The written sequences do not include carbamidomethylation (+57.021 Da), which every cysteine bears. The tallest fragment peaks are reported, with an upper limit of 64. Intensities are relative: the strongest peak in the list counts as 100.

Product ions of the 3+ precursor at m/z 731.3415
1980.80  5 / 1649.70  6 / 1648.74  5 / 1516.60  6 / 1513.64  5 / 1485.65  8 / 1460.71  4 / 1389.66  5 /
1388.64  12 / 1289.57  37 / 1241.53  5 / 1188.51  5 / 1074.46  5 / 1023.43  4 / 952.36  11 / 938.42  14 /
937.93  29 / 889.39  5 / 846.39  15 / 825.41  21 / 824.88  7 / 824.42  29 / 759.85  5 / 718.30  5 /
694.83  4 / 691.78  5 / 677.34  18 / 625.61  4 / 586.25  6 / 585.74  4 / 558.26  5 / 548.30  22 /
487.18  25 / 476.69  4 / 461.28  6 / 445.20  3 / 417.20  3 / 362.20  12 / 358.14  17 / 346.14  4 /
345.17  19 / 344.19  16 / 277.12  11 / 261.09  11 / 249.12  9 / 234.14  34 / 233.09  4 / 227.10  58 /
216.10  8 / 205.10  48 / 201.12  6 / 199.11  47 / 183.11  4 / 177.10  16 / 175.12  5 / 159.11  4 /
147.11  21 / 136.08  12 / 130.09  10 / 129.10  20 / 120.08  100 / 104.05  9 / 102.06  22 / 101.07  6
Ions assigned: y1 147.11; y2 234.14; y3 362.20; y4 461.28; y5 548.30; y6 677.34; y7 824.42; y12++ 694.83; y14 1648.74; y14++ 824.88; y15++ 889.39; y16++ 937.93; b2 205.10; y1-H2O 129.10; y1-NH3 130.09; y3-H2O 344.19; y3-NH3 345.17; a2 177.10; int. VT-H2O 183.11; int. PE-CO 199.11; int. VT 201.12; int. TN 216.10; int. PE 227.10; int. EM-CO 233.09; int. FE-CO 249.12; int. EM 261.09; int. FE 277.12; int. PEM 358.14; int. PEME 487.18; int. PEMEV 586.25; immonium Q 101.07; immonium E 102.06; immonium M 104.05; immonium F 120.08
Candidate: FGIPEMEVTNEVFESVQSK with a sodium ion in place of a proton (+21.982 Da); the site is not settled - good
From protein: Ornithine carbamoyltransferase (HMPREF9195_01151, A0AA87TEX5); Measured neutral mass: 2191.003 Da

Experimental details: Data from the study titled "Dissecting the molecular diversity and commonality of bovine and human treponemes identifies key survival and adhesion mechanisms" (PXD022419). Sample conditions: material: cell pellet. Digestion: trypsin. Mass spectrometer: Q Exactive.